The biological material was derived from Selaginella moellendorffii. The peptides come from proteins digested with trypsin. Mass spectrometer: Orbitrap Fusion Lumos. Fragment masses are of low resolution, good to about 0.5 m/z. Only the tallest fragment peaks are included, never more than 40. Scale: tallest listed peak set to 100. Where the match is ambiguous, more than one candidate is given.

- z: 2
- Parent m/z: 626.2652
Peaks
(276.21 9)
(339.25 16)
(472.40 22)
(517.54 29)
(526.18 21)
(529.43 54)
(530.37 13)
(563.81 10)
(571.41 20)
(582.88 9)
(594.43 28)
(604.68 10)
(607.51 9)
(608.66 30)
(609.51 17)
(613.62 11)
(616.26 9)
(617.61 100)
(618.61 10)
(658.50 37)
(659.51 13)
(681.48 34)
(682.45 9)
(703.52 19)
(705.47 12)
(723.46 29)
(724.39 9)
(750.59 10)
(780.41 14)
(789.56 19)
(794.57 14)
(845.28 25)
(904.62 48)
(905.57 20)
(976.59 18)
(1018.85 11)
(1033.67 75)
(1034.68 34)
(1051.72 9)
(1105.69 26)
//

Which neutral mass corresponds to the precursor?
By the relation M = (m/z − 1.00728) × 2, M is 1250.516 Da.

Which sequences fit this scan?
SMEDMEGPVEK
Probability: 0.99
Other contenders: none found

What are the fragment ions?
276.21 = y2, 472.40 = y4, 529.43 = y5, 658.50 = y6, 789.56 = y7, 904.62 = y8, 1033.67 = y9, 517.54 = y9++, 582.88 = y10++, 594.43 = b5, 723.46 = b6, 780.41 = b7, 976.59 = b9, 1105.69 = b10, 705.47 = b6-H2O, 617.61 = p-H2O++, 530.37 = y5 isotope, 659.51 = y6 isotope, 724.39 = b6 isotope, 905.57 = y8 isotope, 1034.68 = y9 isotope

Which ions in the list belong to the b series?
b5, b6, b7, b9 and b10.

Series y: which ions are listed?
y2, y4, y5, y6, y7, y8, y9 and y10.

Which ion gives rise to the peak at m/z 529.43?
mz=529.43; ion=y5; description=the last 5 residues (GPVEK), charge 1+